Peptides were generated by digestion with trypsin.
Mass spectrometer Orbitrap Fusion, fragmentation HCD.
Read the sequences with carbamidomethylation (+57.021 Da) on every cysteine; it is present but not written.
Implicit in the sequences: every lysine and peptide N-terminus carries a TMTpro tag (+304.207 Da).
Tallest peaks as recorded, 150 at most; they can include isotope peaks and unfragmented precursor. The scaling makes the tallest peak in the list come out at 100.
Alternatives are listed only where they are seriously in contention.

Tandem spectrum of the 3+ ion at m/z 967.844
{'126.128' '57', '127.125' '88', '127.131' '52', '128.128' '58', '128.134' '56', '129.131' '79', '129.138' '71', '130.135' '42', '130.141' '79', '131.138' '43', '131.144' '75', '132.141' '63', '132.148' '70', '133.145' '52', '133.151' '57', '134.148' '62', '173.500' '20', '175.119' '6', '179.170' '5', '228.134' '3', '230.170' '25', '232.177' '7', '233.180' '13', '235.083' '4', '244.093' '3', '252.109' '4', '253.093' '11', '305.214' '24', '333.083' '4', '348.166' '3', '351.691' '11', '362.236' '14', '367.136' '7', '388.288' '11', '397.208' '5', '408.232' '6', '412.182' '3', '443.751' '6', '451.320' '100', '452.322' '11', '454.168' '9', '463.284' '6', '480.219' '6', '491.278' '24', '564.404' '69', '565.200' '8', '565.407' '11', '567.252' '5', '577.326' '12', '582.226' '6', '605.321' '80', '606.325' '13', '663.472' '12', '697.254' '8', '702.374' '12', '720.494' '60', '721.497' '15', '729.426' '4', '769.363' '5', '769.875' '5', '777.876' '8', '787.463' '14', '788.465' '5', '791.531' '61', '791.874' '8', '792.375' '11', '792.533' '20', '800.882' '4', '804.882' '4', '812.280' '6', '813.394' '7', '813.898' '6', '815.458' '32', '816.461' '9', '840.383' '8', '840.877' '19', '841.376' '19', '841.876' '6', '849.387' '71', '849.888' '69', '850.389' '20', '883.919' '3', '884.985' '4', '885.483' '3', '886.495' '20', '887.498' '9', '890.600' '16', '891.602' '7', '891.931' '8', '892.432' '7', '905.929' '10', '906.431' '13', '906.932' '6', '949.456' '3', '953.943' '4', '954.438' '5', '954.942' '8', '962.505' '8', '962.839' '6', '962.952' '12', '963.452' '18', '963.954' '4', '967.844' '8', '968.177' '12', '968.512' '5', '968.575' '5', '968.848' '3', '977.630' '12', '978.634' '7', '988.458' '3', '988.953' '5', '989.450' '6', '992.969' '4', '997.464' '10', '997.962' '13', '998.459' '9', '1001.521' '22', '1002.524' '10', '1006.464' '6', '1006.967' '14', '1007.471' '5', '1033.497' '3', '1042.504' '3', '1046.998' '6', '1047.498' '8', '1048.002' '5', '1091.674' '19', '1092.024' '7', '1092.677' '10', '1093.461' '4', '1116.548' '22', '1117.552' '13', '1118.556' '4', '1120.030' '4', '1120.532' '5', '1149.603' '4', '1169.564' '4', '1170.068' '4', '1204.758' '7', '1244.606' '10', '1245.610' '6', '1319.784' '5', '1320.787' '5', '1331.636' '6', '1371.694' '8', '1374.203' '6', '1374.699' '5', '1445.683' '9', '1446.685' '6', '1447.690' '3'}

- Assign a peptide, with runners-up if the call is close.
  GENPLADDQSNHDINSVAGVLK (prob. 0.99)

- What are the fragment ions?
  - reporter, 126.128
- reporter, 127.125
- reporter, 127.131
- reporter, 128.128
- reporter, 128.134
- reporter, 129.131
- reporter, 129.138
- reporter, 130.135
- reporter, 130.141
- reporter, 131.138
- reporter, 131.144
- reporter, 132.141
- reporter, 132.148
- reporter, 133.145
- reporter, 133.151
- reporter, 134.148
- internal-IN, 228.134
- internal-EN, 244.093
- internal-NH, 252.109
- internal-HD, 253.093
- intact tag, 305.214
- b1, 362.236
- internal-NHD, 367.136
- internal-PLAD, 397.208
- y1, 451.320
- y1 13C, 452.322
- internal-SNHD, 454.168
- a2, 463.284
- internal-NHDI, 480.219
- b2, 491.278
- y2, 564.404
- y2 13C, 565.407
- a3, 577.326
- b3, 605.321
- b3 13C, 606.325
- y3, 663.472
- b4, 702.374
- y4, 720.494
- y4 13C, 721.497
- a5, 787.463
- a5 13C, 788.465
- y5, 791.531
- y5 13C, 792.533
- b5, 815.458
- b5 13C, 816.461
- b13-H2O 2+, 840.383
- b13-NH3 2+, 840.877
- b13-NH3 2+ 13C, 841.376
- b13-NH3 2+ 13C2, 841.876
- b13 2+, 849.387
- b13 2+ 13C, 849.888
- b13 2+ 13C2, 850.389
- y14-NH3 2+, 884.985
- y14-NH3 2+ 13C, 885.483
- b6, 886.495
- b6 13C, 887.498
- y6, 890.600
- y6 13C, 891.602
- b14 2+, 905.929
- b14 2+ 13C, 906.431
- b14 2+ 13C2, 906.932
- b15-H2O 2+, 953.943
- b15-H2O 2+ 13C, 954.438
- b15-H2O 2+ 13C2, 954.942
- b15 2+, 962.952
- b15 2+ 13C, 963.452
- b15 2+ 13C2, 963.954
- precursor 3+, 967.844
- precursor 3+ 13C, 968.177
- precursor 3+ 13C2, 968.512
- precursor 3+ 13C3, 968.848
- y7, 977.630
- y7 13C, 978.634
- b16-H2O 2+, 997.464
- b16-NH3 2+, 997.962
- b16-NH3 2+ 13C, 998.459
- b7, 1001.521
- b7 13C, 1002.524
- b16 2+, 1006.464
- b16 2+ 13C, 1006.967
- b16 2+ 13C2, 1007.471
- b17-H2O 2+, 1046.998
- b17-H2O 2+ 13C, 1047.498
- b17-H2O 2+ 13C2, 1048.002
- y8, 1091.674
- y8 13C, 1092.677
- b8, 1116.548
- b8 13C, 1117.552
- b8 13C2, 1118.556
- b19 2+, 1120.030
- b19 2+ 13C, 1120.532
- b20 2+, 1169.564
- b20 2+ 13C, 1170.068
- y9, 1204.758
- b9, 1244.606
- b9 13C, 1245.610
- y10, 1319.784
- y10 13C, 1320.787
- b10, 1331.636
- b11, 1445.683
- b11 13C, 1446.685
- b11 13C2, 1447.690